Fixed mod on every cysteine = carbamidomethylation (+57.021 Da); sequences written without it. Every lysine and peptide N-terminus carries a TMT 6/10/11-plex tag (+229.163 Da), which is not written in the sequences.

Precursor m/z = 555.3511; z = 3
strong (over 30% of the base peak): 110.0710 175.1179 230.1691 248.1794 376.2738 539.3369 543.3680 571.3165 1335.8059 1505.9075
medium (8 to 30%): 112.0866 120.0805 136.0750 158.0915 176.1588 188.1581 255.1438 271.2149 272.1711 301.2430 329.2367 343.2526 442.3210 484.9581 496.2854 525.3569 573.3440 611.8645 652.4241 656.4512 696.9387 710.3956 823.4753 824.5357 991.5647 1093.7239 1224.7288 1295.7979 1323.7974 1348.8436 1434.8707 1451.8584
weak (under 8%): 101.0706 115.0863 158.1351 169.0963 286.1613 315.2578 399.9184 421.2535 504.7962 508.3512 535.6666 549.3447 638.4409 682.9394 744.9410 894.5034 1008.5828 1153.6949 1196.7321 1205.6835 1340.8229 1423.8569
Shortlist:
1. VITLPALRPTTPR | 99%
Modified residues: only the fixed ones; Formula: C73[13C]4H135N20[15N]O19; Calculated monoisotopic mass: 1663.0348 Da; Error: -2.0 ppm; Matched intensity: 49%; Bonds covered: 8 of 12; Protein: Fibronectin type-III domain-containing protein (NEMVEDRAFT_v1g242500, A7S317); Protein positions: 98-110; Species: Nematostella vectensis
Fragment ions:
m/z 230.17: cleaved tag
m/z 571.32: y5
m/z 543.37: b3
m/z 175.12: y1
m/z 1335.81: y12
m/z 656.45: b4
m/z 329.24: b1
m/z 991.56: y9-NH3
m/z 710.40: y6-NH3
m/z 255.14: y2-NH3
m/z 112.09: R-NH3 immonium
m/z 1093.72: b8
m/z 496.29: y9-NH3++
m/z 442.32: b2
m/z 301.24: a1
m/z 611.86: y11++
m/z 272.17: y2
m/z 823.48: y7-NH3
m/z 696.94: b11++
m/z 824.54: b6
m/z 158.09: y1-NH3
m/z 525.36: b3-H2O
m/z 894.50: y8-NH3
m/z 504.80: y9++
m/z 1008.58: y9
m/z 549.34: prec-H2O+++
m/z 286.16: y5++
m/z 638.44: b4-H2O
m/z 1205.68: y11-NH3

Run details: Derived from Nematostella vectensis. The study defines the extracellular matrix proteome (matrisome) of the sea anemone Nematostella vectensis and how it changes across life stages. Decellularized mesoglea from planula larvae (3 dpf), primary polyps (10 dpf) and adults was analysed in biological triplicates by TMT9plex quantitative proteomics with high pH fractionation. For digestion, trypsin was used. The spectra were recorded on Q Exactive.